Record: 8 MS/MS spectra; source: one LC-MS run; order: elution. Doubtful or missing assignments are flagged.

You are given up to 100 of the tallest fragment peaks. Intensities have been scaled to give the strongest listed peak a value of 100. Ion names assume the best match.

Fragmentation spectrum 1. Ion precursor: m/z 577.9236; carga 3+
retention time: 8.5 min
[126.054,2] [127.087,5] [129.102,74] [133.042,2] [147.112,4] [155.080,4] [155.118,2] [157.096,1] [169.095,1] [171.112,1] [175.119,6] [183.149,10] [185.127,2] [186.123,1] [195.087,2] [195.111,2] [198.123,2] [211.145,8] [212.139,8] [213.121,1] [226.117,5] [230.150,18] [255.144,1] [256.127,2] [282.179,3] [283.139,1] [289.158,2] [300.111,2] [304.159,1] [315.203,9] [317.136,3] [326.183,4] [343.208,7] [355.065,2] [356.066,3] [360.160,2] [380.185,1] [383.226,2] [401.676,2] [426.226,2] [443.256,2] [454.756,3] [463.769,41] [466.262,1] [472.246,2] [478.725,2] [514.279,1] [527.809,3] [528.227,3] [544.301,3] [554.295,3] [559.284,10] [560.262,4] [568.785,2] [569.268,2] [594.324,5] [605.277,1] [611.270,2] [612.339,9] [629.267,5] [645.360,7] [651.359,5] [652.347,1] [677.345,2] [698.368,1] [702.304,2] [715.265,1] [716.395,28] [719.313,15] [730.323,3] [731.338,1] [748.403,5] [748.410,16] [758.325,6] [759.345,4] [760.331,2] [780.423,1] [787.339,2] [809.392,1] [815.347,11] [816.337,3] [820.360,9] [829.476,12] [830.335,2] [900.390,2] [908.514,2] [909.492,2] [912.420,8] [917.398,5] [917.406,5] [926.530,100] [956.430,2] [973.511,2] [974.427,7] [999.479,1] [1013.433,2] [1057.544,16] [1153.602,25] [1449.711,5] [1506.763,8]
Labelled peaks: 175.119 -> y1 +R; 343.208 -> y3 +PA; 472.246 -> y4 +E; 559.284 -> y5 +S; 719.313 -> y6 +C(cam); 360.160 -> y6²⁺; 820.360 -> y7 +T; 917.406 -> y8 +P; 974.427 -> y9 +G; 317.136 -> b2 +C(cam)R; 528.227 -> b4 +PN; 758.325 -> b6 +TQ(deam); 815.347 -> b7 +G; 1013.433 -> b9 +PT; 326.183 -> y3-NH3; 401.676 -> y7-H2O²⁺; 900.390 -> y8-NH3; 956.430 -> y9-H2O; 478.725 -> y9-H2O²⁺; 300.111 -> b2-NH3; 611.270 -> b5-H2O; 133.042 -> a1; 730.323 -> a6
Interpretation: C(cam)RPNTQ(deam)GPTC(cam)SEPAR
How sure: 95%
Precursor mass error: +1.5 ppm
Intensity explained: 16%
Taxon: Homo sapiens

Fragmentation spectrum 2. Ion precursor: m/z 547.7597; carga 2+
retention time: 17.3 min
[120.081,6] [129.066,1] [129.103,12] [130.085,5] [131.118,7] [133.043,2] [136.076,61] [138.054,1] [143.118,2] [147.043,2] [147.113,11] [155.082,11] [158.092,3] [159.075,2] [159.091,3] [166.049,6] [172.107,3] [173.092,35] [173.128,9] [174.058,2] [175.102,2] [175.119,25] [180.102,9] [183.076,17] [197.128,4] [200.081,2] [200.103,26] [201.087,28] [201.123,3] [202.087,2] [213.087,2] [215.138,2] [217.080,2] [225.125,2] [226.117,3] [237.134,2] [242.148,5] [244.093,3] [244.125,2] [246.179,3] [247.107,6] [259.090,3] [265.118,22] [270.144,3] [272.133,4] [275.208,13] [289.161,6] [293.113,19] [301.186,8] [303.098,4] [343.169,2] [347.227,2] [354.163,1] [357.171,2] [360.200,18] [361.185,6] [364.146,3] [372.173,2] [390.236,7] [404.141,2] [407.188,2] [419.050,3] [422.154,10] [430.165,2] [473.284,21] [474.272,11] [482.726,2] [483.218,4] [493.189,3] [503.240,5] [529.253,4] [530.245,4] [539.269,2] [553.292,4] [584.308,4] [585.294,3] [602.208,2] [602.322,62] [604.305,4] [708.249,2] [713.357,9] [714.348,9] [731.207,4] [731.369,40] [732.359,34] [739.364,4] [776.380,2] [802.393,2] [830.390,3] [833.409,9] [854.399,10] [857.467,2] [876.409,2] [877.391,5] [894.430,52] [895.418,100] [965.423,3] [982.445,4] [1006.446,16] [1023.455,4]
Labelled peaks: 175.119 -> y1 +R; 289.161 -> y2 +N; 360.200 -> y3 +A; 473.284 -> y4 +I; 602.322 -> y5 +E; 731.369 -> y6 +E; 894.430 -> y7 +Y; 1023.455 -> y8 +Q(deam); 201.087 -> b2 +AQ(deam); 364.146 -> b3 +Y; 493.189 -> b4 +E; 158.092 -> y1-NH3; 272.133 -> y2-NH3; 343.169 -> y3-NH3; 584.308 -> y5-H2O; 585.294 -> y5-NH3; 713.357 -> y6-H2O; 714.348 -> y6-NH3; 876.409 -> y7-H2O; 877.391 -> y7-NH3; 1006.446 -> y8-NH3; 503.240 -> y8-H2O²⁺; 183.076 -> b2-H2O; 173.092 -> a2; 259.090 -> internal EE; 265.118 -> internal Q(deam)Y-CO; 293.113 -> internal Q(deam)Y; 422.154 -> internal Q(deam)YE; 136.076 -> imm(Y)
Interpretation: AQ(deam)YEEIANR
How sure: 75%

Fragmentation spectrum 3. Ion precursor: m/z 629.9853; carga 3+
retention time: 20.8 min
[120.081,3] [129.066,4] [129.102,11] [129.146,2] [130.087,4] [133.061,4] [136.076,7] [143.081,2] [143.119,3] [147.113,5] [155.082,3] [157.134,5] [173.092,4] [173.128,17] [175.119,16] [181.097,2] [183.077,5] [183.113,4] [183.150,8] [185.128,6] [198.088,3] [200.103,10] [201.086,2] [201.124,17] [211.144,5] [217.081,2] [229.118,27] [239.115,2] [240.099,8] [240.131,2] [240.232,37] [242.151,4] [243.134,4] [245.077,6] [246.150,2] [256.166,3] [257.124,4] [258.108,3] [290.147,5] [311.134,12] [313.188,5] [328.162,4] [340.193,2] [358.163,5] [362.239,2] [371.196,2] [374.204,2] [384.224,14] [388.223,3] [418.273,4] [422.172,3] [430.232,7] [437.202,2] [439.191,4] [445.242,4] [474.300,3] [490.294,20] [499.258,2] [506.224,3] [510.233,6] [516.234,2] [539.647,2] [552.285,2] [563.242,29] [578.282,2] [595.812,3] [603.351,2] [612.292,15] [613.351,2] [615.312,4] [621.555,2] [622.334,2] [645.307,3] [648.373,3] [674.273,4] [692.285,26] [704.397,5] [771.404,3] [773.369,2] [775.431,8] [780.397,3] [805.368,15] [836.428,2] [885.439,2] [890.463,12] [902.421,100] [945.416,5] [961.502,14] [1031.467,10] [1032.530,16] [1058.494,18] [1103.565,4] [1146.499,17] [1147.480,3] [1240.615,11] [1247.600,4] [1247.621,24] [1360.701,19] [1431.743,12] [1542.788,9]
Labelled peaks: 147.113 -> y1 +K; 474.300 -> y4 +AK(me)N; 603.351 -> y5 +E; 704.397 -> y6 +T; 775.431 -> y7 +A; 388.223 -> y7²⁺; 890.463 -> y8 +D; 961.502 -> y9 +A; 1032.530 -> y10 +A; 1103.565 -> y11 +A; 552.285 -> y11²⁺; 595.812 -> y12²⁺ +S; 1247.621 -> y13 +G; 1360.701 -> y14 +L; 1431.743 -> y15 +A; 780.397 -> y16²⁺ +Q; 201.086 -> b2 +EA; 129.102 -> y1-H2O; 130.087 -> y1-NH3; 615.312 -> y13-H2O²⁺; 1542.788 -> y16-NH3; 771.404 -> y16-H2O²⁺; 183.077 -> b2-H2O; 311.134 -> b3-H2O; 439.191 -> b4-H2O; 510.233 -> b5-H2O; 173.092 -> a2; 242.151 -> internal ALG; 258.108 -> internal AAD; 313.188 -> internal QAL; 328.162 -> internal AQQ
Interpretation: EAQQALGSAAADATEAK(me)NK
How sure: 85%
Precursor mass error: +0.4 ppm
Intensity explained: 27%
Taxon: Homo sapiens

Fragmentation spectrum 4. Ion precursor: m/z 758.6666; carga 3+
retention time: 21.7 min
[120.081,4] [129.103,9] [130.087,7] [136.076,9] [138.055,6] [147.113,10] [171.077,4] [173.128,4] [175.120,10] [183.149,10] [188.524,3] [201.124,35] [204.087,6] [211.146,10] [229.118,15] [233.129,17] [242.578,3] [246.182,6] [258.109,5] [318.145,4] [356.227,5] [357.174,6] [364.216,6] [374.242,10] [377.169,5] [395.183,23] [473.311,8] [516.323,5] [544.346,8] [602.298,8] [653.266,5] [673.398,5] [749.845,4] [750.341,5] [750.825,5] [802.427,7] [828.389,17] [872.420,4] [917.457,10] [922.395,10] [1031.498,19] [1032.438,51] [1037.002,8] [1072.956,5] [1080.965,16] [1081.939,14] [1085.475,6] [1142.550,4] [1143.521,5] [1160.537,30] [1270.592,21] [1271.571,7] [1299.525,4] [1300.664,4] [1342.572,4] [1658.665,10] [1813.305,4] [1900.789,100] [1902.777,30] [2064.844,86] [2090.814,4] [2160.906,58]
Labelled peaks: 175.120 -> y1 +R; 602.298 -> y6; 828.389 -> y8 +PE; 1085.475 -> y10 +PC(cam); 1342.572 -> y12 +PC(cam); 749.845 -> y13²⁺ +R; 1658.665 -> y14 +C(cam); 922.395 -> y16²⁺ +GQ; 1900.789 -> y17 +G; 1032.438 -> y18²⁺ +Y; 2160.906 -> y19 +P; 1080.965 -> y19²⁺; 211.146 -> b2 +LP; 357.174 -> y7-H2O²⁺; 183.149 -> a2; 318.145 -> internal PYG; 136.076 -> imm(Y); 750.341 -> y13²⁺ 13C
Interpretation: LPYGGQC(cam)RPC(cam)PC(cam)PEGPGSQ(deam)R
How sure: 90%
Precursor mass error: +0.2 ppm
Intensity explained: 41%
Taxon: Homo sapiens

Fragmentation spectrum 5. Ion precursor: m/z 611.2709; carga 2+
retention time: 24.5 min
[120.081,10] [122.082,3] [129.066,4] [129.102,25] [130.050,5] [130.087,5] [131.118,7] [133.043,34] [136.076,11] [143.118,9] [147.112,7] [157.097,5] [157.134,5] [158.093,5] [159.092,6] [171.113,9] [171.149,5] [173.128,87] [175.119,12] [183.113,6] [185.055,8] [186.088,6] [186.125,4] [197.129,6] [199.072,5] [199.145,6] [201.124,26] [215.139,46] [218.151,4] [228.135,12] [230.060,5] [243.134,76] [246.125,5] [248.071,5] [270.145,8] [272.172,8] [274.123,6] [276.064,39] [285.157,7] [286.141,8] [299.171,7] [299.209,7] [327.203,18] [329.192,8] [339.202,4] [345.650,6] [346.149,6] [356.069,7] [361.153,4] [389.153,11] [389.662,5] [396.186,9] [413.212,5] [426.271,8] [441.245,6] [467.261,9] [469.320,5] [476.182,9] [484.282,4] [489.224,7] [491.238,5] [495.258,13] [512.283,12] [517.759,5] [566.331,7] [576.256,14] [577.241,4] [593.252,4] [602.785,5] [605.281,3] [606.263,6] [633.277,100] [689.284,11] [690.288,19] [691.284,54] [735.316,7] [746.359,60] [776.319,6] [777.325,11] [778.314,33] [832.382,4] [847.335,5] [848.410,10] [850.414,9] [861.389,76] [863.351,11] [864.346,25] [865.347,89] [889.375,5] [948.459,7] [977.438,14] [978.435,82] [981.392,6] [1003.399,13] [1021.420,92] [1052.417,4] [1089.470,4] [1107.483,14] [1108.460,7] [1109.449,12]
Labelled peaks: 175.119 -> y1 +R; 272.172 -> y2 +P; 329.192 -> y3 +G; 489.224 -> y4 +C(cam); 576.256 -> y5 +S; 633.277 -> y6 +G; 746.359 -> y7 +L; 861.389 -> y8 +N(deam); 1021.420 -> y9 +C(cam); 201.124 -> b2 +SL; 361.153 -> b3 +C(cam); 476.182 -> b4 +N(deam); 158.093 -> y1-NH3; 1003.399 -> y9-H2O; 183.113 -> b2-H2O; 173.128 -> a2; 286.141 -> internal N(deam)LG; 133.043 -> imm(C(cam))
Interpretation: SLC(cam)N(deam)LGSC(cam)GPR
How sure: 99%
Precursor mass error: -0.4 ppm
Intensity explained: 36%
Taxon: Homo sapiens

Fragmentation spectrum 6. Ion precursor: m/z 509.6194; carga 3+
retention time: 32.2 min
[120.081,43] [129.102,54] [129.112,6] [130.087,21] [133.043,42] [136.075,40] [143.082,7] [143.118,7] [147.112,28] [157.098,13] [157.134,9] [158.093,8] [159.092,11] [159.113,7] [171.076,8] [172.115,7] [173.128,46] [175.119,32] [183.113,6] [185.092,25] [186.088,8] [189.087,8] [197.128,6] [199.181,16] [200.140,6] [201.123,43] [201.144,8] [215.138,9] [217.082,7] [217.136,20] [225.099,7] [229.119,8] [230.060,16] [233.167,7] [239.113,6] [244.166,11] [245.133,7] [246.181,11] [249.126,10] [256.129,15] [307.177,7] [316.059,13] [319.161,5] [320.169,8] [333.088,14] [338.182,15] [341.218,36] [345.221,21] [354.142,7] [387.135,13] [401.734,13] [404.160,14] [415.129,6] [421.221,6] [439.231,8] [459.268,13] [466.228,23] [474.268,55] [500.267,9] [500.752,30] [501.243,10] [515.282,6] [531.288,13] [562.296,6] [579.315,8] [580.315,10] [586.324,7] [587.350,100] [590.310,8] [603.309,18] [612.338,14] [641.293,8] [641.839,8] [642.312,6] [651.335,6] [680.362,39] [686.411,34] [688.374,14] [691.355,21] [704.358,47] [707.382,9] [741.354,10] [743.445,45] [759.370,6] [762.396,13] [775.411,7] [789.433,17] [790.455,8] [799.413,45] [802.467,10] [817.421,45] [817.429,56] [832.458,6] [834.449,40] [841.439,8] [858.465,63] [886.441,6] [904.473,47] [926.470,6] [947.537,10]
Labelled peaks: 147.112 -> y1 +K; 246.181 -> y2 +V; 173.128 -> y3²⁺ +V; 834.449 -> y8; 947.537 -> y9 +I; 474.268 -> y9²⁺; 586.324 -> y11²⁺ +SH; 707.382 -> y13²⁺ +LQ(deam); 580.315 -> b5; 129.102 -> y1-H2O; 130.087 -> y1-NH3; 817.429 -> y8-NH3; 641.839 -> y12-H2O²⁺; 562.296 -> b5-H2O; 199.181 -> a2
Interpretation: ILQ(deam)SHISDTSVVVK
How sure: 95%
Precursor mass error: +0.8 ppm
Intensity explained: 21%

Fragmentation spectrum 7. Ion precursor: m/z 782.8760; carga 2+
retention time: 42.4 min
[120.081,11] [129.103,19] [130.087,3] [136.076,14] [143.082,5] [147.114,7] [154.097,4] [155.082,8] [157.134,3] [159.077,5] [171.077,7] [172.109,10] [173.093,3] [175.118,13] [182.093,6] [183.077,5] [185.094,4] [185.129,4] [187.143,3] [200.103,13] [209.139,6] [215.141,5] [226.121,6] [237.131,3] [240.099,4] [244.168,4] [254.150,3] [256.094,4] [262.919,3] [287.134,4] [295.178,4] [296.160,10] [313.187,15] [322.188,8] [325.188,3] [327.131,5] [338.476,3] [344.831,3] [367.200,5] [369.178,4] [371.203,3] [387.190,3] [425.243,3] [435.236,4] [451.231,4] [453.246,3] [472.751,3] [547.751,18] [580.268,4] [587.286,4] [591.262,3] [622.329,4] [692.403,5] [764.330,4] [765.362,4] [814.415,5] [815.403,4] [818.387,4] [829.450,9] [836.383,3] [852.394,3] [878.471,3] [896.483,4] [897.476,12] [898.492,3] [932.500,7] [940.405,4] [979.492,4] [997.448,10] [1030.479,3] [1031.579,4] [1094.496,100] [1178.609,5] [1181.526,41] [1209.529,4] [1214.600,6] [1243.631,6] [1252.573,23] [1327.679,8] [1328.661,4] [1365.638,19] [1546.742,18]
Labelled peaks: 175.118 -> y1 +R; 322.188 -> y2 +F; 451.231 -> y3 +E; 580.268 -> y4 +E; 940.405 -> y7 +SC(cam)L; 997.448 -> y8 +G; 1094.496 -> y9 +P; 547.751 -> y9²⁺; 1181.526 -> y10 +S; 591.262 -> y10²⁺; 1252.573 -> y11 +A; 1365.638 -> y12 +L; 200.103 -> b2 +QA; 313.187 -> b3 +L; 182.093 -> b2-H2O; 183.077 -> b2-NH3; 295.178 -> b3-H2O; 296.160 -> b3-NH3; 367.200 -> b4-NH3; 453.246 -> b5-H2O; 172.109 -> a2; 155.082 -> internal PG; 157.134 -> internal AL-CO; 159.077 -> internal AS; 185.094 -> internal SP; 185.129 -> internal AL; 120.081 -> imm(F)
Interpretation: QALASPGSC(cam)LEEFR
How sure: 99%
Precursor mass error: +1.5 ppm
Intensity explained: 55%
Specificity: one end was not made by the enzyme

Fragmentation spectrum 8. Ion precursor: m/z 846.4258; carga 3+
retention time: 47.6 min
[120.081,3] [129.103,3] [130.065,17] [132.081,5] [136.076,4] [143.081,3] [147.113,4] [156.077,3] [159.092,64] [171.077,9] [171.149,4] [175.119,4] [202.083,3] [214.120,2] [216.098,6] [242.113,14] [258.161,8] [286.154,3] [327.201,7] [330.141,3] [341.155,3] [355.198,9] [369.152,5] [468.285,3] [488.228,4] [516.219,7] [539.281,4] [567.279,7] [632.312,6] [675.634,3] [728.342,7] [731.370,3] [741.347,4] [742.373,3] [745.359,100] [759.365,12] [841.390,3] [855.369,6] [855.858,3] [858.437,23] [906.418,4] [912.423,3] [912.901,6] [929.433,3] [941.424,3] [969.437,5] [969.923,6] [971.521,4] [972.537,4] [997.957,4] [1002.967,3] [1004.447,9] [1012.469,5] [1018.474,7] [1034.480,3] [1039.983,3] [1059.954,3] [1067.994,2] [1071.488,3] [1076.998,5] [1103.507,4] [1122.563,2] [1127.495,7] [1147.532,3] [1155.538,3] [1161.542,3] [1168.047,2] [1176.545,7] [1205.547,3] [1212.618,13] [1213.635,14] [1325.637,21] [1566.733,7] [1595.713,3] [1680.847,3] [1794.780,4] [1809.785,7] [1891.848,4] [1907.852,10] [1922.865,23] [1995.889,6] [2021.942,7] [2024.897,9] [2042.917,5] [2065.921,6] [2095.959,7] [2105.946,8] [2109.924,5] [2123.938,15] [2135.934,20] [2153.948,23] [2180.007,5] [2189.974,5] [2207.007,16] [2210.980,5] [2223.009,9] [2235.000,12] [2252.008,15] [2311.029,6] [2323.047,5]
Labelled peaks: 175.119 -> y1 +R; 632.312 -> y6; 745.359 -> y7 +P(ox); 858.437 -> y8 +I; 971.521 -> y9 +I; 1212.618 -> y12 +P(ox)GA; 759.365 -> b8; 929.433 -> b10 +P(ox)G; 1155.538 -> b12 +P(ox)P(ox); 1325.637 -> b14 +GL; 1566.733 -> b17 +P(ox)GA; 728.342 -> y7-NH3; 741.347 -> b8-H2O; 731.370 -> a8; 242.113 -> internal P(ox)GA; 355.198 -> internal LP(ox)GA; 567.279 -> internal P(ox)GP(ox)P(ox)GL; 120.081 -> imm(F)
Interpretation: GPTGIEGFP(ox)GP(ox)P(ox)GLP(ox)GAIIP(ox)GQTGNR
How sure: 40%

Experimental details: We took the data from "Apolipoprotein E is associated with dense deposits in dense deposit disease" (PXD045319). Material from Homo sapiens was analysed. The study compares the glomerular proteome of two forms of C3 glomerulopathy, dense deposit disease and C3 glomerulonephritis, to explain why deposits appear dense only in dense deposit disease. Glomeruli were laser-microdissected from kidney biopsies of patient cases and controls and analysed by label-free LC-MS/MS. Experimental condition: material: laser-microdissected glomeruli (FFPE kidney biopsy). Peptides were generated by digestion with trypsin.